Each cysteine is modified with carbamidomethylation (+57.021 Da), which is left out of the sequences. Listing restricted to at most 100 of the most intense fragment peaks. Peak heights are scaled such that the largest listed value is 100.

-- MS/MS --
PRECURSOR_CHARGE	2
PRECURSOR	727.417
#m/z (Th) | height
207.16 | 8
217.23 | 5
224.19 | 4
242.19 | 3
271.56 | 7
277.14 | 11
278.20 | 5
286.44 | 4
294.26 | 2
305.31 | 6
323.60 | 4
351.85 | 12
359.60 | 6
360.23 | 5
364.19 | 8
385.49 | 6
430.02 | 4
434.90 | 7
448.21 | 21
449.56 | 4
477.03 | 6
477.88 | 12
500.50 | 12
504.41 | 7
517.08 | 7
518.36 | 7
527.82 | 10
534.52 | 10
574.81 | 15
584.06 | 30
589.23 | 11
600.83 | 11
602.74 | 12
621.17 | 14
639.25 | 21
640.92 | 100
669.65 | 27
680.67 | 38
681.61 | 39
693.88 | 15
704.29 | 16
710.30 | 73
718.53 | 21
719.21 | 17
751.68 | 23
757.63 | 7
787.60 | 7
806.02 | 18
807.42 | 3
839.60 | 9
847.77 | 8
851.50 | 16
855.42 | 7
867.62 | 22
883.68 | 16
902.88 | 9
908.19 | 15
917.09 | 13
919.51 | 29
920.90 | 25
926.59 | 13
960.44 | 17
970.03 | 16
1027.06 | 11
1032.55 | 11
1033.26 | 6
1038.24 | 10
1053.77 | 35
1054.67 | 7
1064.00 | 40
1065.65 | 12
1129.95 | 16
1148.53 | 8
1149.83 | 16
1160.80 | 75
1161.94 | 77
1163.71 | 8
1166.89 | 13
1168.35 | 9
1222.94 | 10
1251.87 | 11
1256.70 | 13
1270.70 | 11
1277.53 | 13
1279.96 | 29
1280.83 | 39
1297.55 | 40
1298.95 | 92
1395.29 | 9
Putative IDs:
- RHPE[Methyl]YAVSVLLR (0.90)
PTMs: methylation on E4; Molecular formula: C66H108N20O17; Calculated mass: 1452.8201 Da; Taxon: Bos taurus; Measured neutral mass: 1452.819 Da
Interpreted peaks: 1160.80 y10; 1064.00 y9; 1053.77 b9; 584.06 b10(2+); 1279.96 b11; 669.65 y6-NH3 or a5; 920.90 y8; 751.68 b6-NH3; 867.62 b7; 718.53 precursor-H2O(2+); 1149.83 b10-NH3; 1166.89 b10; 500.50 y4; 534.52 b4; 757.63 y7; 1054.67 b9 M+1; 294.26 b2

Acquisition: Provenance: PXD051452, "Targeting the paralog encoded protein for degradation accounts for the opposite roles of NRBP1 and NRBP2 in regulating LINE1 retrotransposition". Sample from Homo sapiens. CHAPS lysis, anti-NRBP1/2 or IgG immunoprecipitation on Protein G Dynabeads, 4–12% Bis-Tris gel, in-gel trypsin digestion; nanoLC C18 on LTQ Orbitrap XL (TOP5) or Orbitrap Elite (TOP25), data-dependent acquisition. Recorded for this sample: strain: MCF-7; material: cells; extract: immunoprecipitate, in-gel trypsin digest. Protease: trypsin. Expect fragment mass errors of up to 0.5 m/z.